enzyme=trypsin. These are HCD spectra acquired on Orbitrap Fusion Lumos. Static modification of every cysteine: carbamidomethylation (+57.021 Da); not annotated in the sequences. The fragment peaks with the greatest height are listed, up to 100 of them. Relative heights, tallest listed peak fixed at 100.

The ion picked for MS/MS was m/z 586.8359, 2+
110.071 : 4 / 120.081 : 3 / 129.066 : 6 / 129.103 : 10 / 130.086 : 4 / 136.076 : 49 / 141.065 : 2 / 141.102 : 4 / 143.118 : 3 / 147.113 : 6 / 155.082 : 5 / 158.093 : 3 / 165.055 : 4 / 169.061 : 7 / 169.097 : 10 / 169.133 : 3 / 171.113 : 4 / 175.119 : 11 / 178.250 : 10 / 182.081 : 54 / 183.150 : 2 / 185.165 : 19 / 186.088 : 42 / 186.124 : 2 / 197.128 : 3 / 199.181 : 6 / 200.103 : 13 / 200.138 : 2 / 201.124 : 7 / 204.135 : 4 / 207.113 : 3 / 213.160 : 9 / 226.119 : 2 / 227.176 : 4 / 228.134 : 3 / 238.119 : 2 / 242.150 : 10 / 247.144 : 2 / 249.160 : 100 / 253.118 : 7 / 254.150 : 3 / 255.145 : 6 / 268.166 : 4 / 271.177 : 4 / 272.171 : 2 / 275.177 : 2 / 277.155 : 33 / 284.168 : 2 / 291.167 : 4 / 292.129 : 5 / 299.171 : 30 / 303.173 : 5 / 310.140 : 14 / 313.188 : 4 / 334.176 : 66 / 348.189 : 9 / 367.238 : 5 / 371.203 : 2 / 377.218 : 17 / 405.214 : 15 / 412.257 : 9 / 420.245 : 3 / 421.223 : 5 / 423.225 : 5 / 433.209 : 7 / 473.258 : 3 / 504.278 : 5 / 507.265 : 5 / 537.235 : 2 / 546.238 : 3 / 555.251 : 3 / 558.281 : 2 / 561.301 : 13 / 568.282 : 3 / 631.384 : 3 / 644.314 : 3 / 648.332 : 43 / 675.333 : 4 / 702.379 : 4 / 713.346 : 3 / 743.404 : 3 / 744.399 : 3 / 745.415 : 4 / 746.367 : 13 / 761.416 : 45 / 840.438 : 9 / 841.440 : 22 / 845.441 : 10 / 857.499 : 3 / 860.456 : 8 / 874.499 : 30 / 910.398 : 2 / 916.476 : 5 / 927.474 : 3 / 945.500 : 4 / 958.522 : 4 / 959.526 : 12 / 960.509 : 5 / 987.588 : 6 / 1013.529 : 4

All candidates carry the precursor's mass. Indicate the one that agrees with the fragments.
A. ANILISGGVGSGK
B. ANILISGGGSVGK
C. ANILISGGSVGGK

A (ANILISGGVGSGK). Matched fragment ions of the b and y series: 13 for A, 11 for B and 11 for C.

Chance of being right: 0.99
Fragment assignments:
147.113,y1+
204.135,y2+
291.167,y3+
348.189,y4+
504.278,y6+
561.301,y7+
648.332,y8+
761.416,y9+
874.499,y10+
987.588,y11+
186.088,b2+
299.171,b3+
412.257,b4+
129.103,y1-H2O+
130.086,y1-NH3+
186.124,y2-H2O+
743.404,y9-H2O+
169.061,b2-NH3+
158.093,a2+
271.177,a3+